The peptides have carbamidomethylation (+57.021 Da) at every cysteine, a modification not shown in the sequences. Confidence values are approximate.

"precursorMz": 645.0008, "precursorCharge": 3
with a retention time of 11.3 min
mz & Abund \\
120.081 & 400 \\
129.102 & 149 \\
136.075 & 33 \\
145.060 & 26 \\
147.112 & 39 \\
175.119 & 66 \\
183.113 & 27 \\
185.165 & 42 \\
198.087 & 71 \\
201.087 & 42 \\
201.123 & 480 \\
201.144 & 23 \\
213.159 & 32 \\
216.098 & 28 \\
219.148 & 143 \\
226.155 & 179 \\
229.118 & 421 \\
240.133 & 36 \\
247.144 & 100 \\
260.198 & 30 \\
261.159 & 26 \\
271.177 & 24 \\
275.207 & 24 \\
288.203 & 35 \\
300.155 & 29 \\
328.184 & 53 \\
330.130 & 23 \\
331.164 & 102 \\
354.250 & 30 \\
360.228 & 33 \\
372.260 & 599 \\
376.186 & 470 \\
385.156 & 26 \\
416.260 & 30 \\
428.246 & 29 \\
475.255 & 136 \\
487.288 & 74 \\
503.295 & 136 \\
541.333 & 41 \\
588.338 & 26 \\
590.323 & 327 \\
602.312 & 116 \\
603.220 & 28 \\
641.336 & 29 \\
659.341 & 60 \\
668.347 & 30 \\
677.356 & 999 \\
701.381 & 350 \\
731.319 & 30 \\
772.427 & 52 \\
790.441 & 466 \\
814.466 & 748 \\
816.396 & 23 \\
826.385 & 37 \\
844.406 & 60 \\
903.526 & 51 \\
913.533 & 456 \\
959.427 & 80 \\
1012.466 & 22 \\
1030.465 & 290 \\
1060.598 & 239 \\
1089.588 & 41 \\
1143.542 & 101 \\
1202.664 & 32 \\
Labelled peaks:
m/z 145.06: b2
m/z 175.12: y1
m/z 198.09: b3-H2O
m/z 216.10: b3
m/z 271.18: y2-NH3
m/z 288.20: y2
m/z 300.16: IDA internal
m/z 330.13: AEE internal
m/z 416.26: y3
m/z 428.25: KIDA internal
m/z 503.30: y4
m/z 590.32: y5
m/z 603.22: b6
m/z 659.34: y6-H2O
m/z 677.36: y6
m/z 731.32: b7
m/z 772.43: y7-H2O
m/z 790.44: y7
m/z 826.39: b8-H2O
m/z 844.41: b8
m/z 903.53: y8
m/z 959.43: b9
m/z 1012.47: b10-H2O
m/z 1030.47: b10
m/z 1089.59: y10
m/z 1143.54: b11
m/z 1202.66: y11
Proposed sequence: GSAEEEKIDALLSSSQIR
Est. probability: 50%
Other candidates: GSAEEEKIDAILSSSQIR (confidence 50%)

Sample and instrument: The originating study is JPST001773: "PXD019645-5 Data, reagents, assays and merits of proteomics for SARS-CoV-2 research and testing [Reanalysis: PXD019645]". Peptides were generated by digestion with trypsin. These spectra were measured on Orbitrap Fusion Lumos.